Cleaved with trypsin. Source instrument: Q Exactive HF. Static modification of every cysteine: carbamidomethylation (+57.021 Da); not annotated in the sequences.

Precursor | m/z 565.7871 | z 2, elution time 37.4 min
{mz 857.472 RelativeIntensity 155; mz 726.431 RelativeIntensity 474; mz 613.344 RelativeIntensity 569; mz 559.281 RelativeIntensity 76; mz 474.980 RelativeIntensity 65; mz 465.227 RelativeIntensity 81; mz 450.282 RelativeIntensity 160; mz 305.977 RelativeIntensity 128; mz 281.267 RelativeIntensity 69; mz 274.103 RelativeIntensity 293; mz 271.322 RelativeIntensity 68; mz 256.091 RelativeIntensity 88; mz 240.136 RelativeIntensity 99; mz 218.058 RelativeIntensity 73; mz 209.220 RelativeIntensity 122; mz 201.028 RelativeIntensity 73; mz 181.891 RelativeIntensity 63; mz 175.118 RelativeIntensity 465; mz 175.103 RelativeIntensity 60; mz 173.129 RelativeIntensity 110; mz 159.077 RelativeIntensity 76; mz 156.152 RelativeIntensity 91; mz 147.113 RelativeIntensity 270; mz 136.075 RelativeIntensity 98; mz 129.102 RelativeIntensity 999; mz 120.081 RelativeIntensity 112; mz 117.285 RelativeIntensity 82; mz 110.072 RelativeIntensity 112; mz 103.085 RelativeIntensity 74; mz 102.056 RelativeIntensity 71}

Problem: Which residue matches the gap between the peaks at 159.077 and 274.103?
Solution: The difference is 115.026, which corresponds to aspartate (D), residue mass 115.027.

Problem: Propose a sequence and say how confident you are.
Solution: ASDMLYFKR (99%)

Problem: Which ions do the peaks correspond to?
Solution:
613.344	y4
726.431	y5
175.118	y1
274.103	b3
450.282	y3
857.472	y6
120.081	immonium F
136.075	immonium Y
256.091	b3-18
159.077	b2

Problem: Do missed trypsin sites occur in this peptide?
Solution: Missed after K8; count 1.

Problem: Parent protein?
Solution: Huntingtin-interacting protein 1-related protein (HIP1R, O75146), residues 267 to 275.

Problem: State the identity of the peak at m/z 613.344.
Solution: You are looking at y4 at m/z 613.344, which corresponds to the last 4 residues (YFKR), charge 1+.